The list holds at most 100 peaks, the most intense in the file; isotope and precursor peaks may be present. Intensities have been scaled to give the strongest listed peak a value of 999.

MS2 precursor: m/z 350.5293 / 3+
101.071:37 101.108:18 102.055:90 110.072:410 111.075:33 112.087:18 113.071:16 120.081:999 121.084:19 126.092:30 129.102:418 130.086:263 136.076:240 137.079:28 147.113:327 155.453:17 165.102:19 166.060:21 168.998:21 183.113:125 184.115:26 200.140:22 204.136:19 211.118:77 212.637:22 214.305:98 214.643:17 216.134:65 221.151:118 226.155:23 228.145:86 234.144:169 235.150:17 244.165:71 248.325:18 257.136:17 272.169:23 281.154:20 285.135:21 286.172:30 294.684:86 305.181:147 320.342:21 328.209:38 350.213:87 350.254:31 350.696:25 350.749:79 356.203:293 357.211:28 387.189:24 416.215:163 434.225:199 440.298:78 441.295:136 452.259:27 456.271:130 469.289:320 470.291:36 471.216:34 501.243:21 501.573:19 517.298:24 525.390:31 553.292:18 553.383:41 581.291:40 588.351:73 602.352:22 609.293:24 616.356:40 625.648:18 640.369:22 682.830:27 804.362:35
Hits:
- ARQLFEASK: 99%
PTMs: none; Molecular formula: C46H76N14O14; Mass error: -0.4 ppm; Matched intensity: 62%; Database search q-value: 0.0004; Species: Mus musculus; Precursor neutral mass: 1048.566 Da; Order not shown by the fragments: A1-R2
Ions assigned: imm Q 101.07; imm K 101.11; imm E 102.06; imm R-NH3 112.09; imm F 120.08; imm F isotope 121.08; y1-H2O 129.10; y1-NH3 130.09; y1 147.11; b2-NH3 211.12; y2-H2O 216.13; b2 228.15; y2 234.14; y2 isotope 235.15; y3 305.18; a3 328.21; b3 356.20; y4-H2O 416.22; y4 434.23; a4 441.30; b4-NH3 452.26; b4 469.29; b4 isotope 470.29; y5 581.29; b5 616.36

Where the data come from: Sample source (organism): Mus musculus. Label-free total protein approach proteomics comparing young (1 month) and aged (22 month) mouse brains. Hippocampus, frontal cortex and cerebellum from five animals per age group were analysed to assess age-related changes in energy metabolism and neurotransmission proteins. Conditions of this sample: strain: C57BL/10J; extract: SDS lysate, MED FASP LysC and trypsin digest. Proteolysis: trypsin. Spectra from Q Exactive HF, fragmentation method HCD.